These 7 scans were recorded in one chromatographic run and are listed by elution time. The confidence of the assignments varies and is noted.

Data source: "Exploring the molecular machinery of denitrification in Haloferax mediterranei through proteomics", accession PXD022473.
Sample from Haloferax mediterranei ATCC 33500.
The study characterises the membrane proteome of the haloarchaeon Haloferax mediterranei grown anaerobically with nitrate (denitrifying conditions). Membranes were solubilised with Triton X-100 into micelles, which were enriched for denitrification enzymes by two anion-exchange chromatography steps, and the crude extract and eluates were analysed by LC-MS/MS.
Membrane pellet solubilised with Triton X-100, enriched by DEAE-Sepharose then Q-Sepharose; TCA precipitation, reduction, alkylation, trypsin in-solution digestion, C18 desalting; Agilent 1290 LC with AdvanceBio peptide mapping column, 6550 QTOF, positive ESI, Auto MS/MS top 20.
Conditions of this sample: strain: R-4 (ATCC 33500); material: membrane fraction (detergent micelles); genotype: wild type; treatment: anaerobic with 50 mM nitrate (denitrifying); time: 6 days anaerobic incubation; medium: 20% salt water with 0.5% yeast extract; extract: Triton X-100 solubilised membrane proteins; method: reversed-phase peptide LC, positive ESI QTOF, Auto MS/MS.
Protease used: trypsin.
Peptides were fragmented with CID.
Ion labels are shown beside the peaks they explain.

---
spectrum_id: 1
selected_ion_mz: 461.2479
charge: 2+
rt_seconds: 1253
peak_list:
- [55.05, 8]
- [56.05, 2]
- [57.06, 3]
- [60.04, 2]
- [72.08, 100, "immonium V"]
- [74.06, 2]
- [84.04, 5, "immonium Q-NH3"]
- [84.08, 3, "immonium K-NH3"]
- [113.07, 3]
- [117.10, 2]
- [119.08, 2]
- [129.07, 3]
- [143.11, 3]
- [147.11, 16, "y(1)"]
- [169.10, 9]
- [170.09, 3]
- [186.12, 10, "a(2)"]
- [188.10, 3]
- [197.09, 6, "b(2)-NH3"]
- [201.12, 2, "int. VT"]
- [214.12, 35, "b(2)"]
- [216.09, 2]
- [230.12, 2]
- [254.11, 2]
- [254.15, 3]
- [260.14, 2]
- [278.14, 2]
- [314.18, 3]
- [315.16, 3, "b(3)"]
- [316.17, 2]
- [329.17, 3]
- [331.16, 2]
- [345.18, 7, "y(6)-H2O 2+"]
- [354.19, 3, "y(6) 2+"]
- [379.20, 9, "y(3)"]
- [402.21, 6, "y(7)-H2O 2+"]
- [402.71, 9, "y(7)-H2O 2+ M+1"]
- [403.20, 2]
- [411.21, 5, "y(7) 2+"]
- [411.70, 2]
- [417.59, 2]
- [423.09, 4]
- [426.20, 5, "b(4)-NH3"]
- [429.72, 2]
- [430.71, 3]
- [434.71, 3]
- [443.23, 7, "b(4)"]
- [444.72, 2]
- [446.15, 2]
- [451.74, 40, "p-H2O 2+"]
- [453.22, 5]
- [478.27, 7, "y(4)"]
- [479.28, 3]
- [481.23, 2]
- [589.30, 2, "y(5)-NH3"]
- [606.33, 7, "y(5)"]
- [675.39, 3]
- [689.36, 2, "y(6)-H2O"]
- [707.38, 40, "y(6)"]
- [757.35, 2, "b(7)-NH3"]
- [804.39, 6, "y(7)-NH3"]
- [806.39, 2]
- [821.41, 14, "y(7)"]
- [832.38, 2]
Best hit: VNTQVTMK isolated at M+1 - 99%

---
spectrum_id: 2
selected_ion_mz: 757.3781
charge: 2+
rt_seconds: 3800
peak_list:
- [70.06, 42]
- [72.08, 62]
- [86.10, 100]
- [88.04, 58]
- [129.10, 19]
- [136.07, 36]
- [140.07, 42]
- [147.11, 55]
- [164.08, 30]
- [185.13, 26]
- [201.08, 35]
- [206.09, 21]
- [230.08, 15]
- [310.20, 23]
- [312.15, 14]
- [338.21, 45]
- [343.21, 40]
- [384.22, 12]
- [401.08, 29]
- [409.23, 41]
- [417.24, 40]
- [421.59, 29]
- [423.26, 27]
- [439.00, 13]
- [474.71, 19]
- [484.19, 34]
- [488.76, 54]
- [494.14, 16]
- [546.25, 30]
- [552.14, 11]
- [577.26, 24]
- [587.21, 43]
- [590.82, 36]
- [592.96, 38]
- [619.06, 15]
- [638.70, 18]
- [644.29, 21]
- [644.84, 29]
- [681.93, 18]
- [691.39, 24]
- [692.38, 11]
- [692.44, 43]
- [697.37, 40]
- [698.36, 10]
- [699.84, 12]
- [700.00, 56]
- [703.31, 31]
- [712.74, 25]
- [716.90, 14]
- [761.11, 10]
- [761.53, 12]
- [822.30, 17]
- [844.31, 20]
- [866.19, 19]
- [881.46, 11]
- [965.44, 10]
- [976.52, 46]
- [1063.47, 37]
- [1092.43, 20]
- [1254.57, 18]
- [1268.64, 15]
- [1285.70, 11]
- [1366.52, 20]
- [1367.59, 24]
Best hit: not identified

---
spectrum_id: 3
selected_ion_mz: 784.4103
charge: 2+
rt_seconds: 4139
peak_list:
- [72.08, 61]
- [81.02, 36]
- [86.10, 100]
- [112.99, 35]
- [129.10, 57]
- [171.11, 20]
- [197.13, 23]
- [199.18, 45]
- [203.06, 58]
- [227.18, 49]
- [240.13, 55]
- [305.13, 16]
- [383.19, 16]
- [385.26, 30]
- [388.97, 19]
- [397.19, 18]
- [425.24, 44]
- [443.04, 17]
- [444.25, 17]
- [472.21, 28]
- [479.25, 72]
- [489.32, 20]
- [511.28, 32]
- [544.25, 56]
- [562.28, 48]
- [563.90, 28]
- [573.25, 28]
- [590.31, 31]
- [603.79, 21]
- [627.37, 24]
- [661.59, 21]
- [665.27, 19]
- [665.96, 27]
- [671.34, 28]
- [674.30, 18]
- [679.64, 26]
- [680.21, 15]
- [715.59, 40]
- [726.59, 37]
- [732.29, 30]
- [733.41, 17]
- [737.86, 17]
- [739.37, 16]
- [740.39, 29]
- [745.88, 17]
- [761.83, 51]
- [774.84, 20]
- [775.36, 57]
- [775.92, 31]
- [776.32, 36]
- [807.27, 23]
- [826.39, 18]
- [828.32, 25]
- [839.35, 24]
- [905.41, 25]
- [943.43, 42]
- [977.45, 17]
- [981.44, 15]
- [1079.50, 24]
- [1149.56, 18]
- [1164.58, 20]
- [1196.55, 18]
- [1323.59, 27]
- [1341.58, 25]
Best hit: not identified

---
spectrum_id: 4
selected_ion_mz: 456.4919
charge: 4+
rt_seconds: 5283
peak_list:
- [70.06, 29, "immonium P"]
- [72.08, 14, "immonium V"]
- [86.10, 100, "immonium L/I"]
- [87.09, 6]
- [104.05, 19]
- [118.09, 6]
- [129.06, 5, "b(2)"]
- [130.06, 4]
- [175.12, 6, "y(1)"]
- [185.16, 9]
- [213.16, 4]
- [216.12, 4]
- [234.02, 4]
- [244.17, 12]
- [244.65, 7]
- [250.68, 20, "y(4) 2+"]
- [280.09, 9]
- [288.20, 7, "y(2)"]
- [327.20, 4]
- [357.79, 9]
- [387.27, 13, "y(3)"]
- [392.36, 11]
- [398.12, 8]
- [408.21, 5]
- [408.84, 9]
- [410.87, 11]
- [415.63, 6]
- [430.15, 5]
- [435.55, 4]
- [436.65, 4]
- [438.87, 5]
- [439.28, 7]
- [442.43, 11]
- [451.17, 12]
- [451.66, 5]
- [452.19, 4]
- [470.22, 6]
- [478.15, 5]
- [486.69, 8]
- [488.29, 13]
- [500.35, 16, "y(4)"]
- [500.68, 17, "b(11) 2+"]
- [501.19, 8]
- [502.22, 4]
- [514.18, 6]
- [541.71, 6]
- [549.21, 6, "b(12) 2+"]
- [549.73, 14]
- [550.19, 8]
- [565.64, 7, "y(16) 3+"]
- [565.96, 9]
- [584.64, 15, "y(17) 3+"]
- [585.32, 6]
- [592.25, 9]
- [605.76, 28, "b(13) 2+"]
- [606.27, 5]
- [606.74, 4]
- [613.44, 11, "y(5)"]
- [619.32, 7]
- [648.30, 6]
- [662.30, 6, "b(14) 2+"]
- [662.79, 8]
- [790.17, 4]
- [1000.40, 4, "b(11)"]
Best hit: AGAGPHGEEGVPLLIVLR and a calcium ion in place of two protons (+37.947 Da), position not fixed by the fragments - 40%

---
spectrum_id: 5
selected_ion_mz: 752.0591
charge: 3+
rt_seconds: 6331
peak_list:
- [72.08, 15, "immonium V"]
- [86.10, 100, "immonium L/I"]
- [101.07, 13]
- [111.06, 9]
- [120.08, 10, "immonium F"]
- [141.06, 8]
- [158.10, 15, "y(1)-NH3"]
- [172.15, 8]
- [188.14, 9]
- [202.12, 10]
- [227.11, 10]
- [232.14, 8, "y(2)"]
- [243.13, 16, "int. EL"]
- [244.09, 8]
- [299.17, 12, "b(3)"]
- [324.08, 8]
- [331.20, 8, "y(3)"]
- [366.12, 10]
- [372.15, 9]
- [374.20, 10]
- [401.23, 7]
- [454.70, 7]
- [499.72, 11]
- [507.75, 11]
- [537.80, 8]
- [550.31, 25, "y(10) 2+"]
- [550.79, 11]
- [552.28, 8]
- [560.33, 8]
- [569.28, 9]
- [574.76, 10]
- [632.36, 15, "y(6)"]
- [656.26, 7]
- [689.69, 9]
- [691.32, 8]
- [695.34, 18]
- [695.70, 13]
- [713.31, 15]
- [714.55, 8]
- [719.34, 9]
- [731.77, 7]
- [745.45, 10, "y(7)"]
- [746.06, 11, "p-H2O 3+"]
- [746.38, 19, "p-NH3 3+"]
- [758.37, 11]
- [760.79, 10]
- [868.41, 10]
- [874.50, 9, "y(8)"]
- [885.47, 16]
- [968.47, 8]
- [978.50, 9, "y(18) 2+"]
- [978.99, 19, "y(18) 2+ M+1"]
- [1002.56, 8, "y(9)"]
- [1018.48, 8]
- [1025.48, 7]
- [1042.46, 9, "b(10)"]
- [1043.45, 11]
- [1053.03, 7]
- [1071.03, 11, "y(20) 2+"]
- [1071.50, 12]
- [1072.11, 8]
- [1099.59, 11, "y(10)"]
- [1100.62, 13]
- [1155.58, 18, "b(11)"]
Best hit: IGQGESTTFVLPQELTSLVGR, carrying a sodium ion in place of a proton (+21.982 Da) at an undetermined site - 90%

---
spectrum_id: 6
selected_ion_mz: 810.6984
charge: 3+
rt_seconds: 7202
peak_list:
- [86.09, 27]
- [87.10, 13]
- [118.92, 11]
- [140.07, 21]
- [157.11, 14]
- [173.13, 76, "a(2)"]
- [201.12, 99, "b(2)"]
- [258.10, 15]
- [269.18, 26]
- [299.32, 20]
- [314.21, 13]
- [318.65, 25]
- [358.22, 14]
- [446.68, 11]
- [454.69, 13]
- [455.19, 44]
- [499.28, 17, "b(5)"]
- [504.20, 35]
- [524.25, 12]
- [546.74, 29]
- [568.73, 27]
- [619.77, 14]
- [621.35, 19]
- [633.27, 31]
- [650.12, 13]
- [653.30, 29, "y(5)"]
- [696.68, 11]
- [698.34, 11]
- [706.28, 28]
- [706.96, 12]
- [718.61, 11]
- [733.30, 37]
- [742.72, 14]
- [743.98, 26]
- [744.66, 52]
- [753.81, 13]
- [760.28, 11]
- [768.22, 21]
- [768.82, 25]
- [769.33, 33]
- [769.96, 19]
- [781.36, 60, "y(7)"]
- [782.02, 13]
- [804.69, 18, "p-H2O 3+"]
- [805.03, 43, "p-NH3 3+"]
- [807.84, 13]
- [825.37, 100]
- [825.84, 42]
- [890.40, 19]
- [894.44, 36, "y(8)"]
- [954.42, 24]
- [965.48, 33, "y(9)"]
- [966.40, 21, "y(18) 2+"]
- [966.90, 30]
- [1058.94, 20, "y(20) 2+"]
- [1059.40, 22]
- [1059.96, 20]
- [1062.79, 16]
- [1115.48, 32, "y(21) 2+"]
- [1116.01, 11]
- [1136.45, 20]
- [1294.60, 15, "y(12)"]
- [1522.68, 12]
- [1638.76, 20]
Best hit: SLLGQAQGDVEEAEALGAEFMAR plus a calcium ion in place of two protons (+37.947 Da), site not determined - 40%

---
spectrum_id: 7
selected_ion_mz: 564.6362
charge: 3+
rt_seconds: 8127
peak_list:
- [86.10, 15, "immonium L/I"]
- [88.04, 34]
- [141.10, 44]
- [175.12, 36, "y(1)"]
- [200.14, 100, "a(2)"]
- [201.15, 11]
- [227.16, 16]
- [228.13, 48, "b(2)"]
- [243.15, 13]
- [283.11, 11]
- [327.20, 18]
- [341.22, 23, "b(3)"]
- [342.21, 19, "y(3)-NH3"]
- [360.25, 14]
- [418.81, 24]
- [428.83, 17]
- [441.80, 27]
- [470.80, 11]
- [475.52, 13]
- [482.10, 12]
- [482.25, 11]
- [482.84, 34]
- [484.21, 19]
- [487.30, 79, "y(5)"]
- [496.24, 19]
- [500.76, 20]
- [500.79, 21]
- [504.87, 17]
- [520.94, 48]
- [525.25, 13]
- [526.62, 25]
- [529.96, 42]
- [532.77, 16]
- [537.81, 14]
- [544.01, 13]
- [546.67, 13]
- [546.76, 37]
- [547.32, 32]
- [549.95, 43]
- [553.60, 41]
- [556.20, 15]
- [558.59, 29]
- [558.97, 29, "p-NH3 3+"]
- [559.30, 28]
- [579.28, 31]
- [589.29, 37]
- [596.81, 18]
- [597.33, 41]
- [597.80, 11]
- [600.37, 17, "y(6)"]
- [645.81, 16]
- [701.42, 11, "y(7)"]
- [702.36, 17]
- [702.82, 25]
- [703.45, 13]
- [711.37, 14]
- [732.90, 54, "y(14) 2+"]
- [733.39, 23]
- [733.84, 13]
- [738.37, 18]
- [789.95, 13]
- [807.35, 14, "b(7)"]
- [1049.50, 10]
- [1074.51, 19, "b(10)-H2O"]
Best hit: NILDIAEAITLGALAR and a calcium ion in place of two protons (+37.947 Da), position not fixed by the fragments - 40%